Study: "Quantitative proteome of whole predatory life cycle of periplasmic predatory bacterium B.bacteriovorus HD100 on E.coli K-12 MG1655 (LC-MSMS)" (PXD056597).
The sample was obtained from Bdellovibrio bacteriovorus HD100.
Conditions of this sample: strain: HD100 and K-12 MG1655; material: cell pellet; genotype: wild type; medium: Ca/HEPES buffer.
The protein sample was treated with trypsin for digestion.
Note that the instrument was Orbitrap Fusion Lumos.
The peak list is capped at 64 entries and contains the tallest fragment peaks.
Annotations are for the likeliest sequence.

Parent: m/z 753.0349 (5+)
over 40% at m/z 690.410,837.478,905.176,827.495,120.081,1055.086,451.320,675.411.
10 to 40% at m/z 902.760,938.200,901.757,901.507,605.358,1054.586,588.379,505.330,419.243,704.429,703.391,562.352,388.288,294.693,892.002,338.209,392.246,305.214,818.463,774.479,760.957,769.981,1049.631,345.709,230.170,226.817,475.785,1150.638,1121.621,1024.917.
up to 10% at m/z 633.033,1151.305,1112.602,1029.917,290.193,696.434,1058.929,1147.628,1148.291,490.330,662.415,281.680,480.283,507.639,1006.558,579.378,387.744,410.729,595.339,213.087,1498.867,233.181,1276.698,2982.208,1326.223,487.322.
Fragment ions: 120.081 immonium F | 213.087 int DP | 294.693 y2^2 | 305.214 whole tag | 338.209 y3^2 | 387.744 y4^2 | 392.246 b1 | 451.320 y1 | 480.283 y6^2 | 487.322 b2-H2O | 490.330 int GK(tmtpro) | 505.330 b2 | 507.639 y8^3 | 562.352 b3 | 588.379 y2 | 605.358 int GK(tmtpro)D | 662.415 a4 | 675.411 y3 | 690.410 b4 | 696.434 y7^2 | 703.391 y13^3 | 704.429 int VGK(tmtpro)D | 760.957 y8^2 | 769.981 b9^2 | 774.479 y4 | 818.463 y9^2 | 827.495 b10^2 | 837.478 b5 | 892.002 y10^2 | 1049.631 b7 | 1054.586 y13^2 | 1055.086 y13^2+i | 1112.602 b15-NH3^2
Candidate: (tmtpro)-SIGQFLVGK(tmtpro)DPDIFDEK(tmtpro)GQVSHK(tmtpro) (99%)
Mods: a TMTpro tag on the N-terminus, a TMTpro tag on K9, a TMTpro tag on K17 and a TMTpro tag on K23
Elemental formula: C146[13C]28H278N34[15N]8O48
Cleavages seen: 17 of 22
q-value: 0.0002
Taxon: Bdellovibrio bacteriovorus
Order taken from the database: L6-V7, G8-K9, P11-I13, G18-Q19